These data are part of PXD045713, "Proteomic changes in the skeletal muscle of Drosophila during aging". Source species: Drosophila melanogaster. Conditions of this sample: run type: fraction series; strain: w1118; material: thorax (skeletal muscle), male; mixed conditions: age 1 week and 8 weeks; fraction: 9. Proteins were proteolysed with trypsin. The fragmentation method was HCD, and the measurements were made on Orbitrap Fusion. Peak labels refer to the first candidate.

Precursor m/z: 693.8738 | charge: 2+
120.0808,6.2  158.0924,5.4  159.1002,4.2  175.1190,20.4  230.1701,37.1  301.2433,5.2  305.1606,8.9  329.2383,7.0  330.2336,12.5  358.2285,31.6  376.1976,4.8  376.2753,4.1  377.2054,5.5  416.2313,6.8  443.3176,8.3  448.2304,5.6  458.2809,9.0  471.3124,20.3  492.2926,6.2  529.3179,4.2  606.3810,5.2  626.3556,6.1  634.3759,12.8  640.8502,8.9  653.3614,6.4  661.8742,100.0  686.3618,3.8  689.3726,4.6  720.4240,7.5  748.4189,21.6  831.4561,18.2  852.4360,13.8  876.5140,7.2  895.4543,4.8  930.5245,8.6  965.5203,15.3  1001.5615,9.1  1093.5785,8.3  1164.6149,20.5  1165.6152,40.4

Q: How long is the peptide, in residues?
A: Residues: 9.

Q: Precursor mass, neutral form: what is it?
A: Subtract 1.00728 from the m/z and multiply the result by 2: 1385.733 Da.

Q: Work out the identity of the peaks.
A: 175.12 [y1 +R]; 492.29 [y4 +VAF]; 358.23 [b1 +[TMT6plex]-Q]; 471.31 [b2 +I]; 634.38 [b3 +Y]; 748.42 [b4 +N]; 895.45 [b5 +M[Oxidation]]; 158.09 [y1-NH3]; 305.16 [y2-NH3]; 376.20 [y3-NH3]; 689.37 [y6-CH4SO]; 852.44 [y7-CH4SO]; 965.52 [y8-CH4SO]; 831.46 [b5-CH4SO]; 930.52 [b6-CH4SO]; 1001.56 [b7-CH4SO]; 330.23 [a1]; 443.32 [a2]; 606.38 [a3]; 720.42 [a4]; 661.87 [parent-CH4SO^2+]; 120.08 [imm F]; 230.17 [cleaved tag]

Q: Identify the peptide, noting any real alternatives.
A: [TMT6plex]-QIYNM[Oxidation]VAFR - confident, 99%

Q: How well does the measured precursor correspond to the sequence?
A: The calculated value is m/z 693.8737, and the resulting error is +0.1 ppm.